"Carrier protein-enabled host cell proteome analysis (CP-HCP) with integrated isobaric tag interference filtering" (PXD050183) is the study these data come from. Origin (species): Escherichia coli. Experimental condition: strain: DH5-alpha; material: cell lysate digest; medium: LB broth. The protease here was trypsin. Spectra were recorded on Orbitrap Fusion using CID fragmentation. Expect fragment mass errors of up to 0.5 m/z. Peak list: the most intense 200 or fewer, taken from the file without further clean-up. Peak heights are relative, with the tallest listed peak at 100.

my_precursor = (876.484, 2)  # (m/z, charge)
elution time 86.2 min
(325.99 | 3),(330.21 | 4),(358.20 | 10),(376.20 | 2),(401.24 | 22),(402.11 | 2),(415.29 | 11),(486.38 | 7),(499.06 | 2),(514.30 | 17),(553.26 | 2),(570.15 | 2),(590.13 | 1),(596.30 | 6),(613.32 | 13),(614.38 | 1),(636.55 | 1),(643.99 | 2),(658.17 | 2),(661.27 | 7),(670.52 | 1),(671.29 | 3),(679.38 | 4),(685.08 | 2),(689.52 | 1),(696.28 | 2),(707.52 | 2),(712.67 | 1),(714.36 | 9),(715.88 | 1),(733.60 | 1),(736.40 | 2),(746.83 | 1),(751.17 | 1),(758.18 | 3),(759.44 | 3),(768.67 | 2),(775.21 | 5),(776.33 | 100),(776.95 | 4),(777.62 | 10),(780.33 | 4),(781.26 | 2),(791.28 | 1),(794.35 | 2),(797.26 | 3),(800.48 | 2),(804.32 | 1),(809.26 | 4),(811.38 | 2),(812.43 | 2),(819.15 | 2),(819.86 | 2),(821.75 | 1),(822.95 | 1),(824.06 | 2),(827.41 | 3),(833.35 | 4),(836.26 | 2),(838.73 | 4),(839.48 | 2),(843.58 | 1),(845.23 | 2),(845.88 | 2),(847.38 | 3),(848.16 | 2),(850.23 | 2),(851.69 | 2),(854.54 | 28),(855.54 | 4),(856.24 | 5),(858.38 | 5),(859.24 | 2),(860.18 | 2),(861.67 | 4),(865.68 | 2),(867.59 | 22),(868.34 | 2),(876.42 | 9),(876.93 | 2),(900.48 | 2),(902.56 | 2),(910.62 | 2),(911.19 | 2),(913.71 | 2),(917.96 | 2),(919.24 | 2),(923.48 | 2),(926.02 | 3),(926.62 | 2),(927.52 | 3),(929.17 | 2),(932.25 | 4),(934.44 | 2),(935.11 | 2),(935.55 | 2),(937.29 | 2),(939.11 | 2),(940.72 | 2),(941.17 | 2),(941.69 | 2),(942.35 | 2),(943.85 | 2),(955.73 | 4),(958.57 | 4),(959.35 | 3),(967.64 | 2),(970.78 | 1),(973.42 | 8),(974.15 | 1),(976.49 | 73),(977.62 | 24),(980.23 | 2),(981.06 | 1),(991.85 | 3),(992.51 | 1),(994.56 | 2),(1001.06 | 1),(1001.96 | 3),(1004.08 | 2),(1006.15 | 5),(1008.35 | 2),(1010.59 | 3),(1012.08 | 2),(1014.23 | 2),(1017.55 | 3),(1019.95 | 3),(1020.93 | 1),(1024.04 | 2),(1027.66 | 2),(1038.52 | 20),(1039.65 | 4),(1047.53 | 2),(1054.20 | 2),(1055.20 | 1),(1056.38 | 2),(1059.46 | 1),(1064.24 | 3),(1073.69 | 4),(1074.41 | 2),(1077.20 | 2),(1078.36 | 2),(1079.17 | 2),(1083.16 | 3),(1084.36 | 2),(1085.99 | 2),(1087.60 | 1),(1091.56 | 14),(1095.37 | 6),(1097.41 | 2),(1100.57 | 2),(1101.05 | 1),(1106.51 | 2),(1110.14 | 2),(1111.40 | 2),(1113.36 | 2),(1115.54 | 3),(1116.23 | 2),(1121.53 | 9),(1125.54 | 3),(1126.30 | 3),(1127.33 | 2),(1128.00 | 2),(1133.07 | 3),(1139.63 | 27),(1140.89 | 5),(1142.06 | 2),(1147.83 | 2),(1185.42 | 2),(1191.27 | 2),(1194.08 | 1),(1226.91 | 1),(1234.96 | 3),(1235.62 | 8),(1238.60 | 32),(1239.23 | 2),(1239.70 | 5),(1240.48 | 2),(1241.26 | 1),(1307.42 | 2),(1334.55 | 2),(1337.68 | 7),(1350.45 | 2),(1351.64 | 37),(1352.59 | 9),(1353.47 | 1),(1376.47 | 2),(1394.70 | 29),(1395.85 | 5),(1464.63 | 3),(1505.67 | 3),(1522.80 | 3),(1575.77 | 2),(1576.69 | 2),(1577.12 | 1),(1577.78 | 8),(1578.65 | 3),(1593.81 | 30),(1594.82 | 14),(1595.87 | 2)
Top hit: (+229.16)-QGVFDVYTPDILR
Conf.: 0.99
Alternatives: nothing close
Modified residues: a TMT 6/10/11-plex tag on the N-terminus
Explained intensity: 54%
Bonds covered: 10 of 12
Protein: Formate acetyltransferase 1 (pflB, P09373)
Residues: 147-159
Specificity: one end was not made by the enzyme
Order taken from the database: V6-Y7, P9-D10
Identified fragments: a1 at 330.21, b1 at 358.20, y3 at 401.24, y3 M+1 at 402.11, b2 at 415.29, a3 at 486.38, b3 at 514.30, y5-NH3 at 596.30, y5 at 613.32, y5 M+1 at 614.38, b4 at 661.27, y6 at 714.36, b5-NH3 at 759.44, b5 at 776.33, b6-NH3 at 858.38, b6-NH3 M+1 at 859.24, parent-H2O++ at 867.59, y8-H2O at 958.57, y8 at 976.49, y8 M+1 at 977.62, b7 at 1038.52, b7 M+1 at 1039.65, y9 at 1091.56, b8-H2O at 1121.53, b8 at 1139.63, y10 at 1238.60, y11 at 1337.68, b10 at 1351.64, b10 M+1 at 1352.59, y12 at 1394.70, y12 M+1 at 1395.85, b11 at 1464.63, b12 at 1577.78, b12 M+1 at 1578.65